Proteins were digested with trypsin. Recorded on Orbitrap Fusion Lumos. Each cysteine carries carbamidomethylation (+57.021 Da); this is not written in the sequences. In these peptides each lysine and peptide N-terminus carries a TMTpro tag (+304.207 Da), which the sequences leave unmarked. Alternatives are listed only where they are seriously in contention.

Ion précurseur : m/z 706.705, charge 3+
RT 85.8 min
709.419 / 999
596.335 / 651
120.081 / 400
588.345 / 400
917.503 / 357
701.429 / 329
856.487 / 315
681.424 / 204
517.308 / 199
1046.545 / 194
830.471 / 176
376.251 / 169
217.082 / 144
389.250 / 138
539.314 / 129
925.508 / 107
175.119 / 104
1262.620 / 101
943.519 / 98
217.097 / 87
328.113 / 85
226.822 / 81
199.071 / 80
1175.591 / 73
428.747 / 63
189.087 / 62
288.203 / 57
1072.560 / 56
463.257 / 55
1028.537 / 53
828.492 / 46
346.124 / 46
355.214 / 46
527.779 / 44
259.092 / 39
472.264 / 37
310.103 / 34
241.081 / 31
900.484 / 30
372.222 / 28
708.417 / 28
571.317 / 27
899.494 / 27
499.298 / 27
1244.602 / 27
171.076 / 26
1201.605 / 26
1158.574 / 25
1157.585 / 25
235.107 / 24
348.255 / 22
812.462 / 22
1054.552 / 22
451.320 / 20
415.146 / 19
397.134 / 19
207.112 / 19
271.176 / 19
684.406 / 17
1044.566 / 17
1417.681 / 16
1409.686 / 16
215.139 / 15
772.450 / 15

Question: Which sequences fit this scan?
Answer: AYGLFSEESELAQTLR (0.99)

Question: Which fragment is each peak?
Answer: 120.08 -> immonium F, 175.12 -> y1, 189.09 -> internal-SE-28, 199.07 -> internal-SE-18, 207.11 -> internal-FS-28, 215.14 -> internal-TL, 217.08 -> internal-SE, 217.10 -> internal-FS-18, 235.11 -> internal-FS, 241.08 -> internal-EE-18, 259.09 -> internal-EE, 271.18 -> y2-17, 288.20 -> y2, 328.11 -> internal-SEE-18, 346.12 -> internal-SEE, 348.26 -> a1, 372.22 -> y3-17, 376.25 -> b1, 389.25 -> y3, 499.30 -> y4-18, 517.31 -> y4, 539.31 -> b2, 571.32 -> y5-17, 588.35 -> y5, 596.34 -> b3, 681.42 -> a4, 684.41 -> y6-17, 701.43 -> y6, 709.42 -> b4, 812.46 -> y7-18, 828.49 -> a5, 830.47 -> y7, 856.49 -> b5, 899.49 -> y8-18, 900.48 -> y8-17, 917.50 -> y8, 925.51 -> b6-18, 943.52 -> b6, 1028.54 -> y9-18, 1044.57 -> a7, 1046.55 -> y9, 1054.55 -> b7-18, 1072.56 -> b7, 1157.59 -> y10-18, 1175.59 -> y10, 1201.61 -> b8, 1244.60 -> y11-18, 1262.62 -> y11, 1409.69 -> y12, 1417.68 -> b10

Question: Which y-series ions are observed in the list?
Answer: y1, y2, y3, y4, y5, y6, y7, y8, y9, y10, y11 and y12.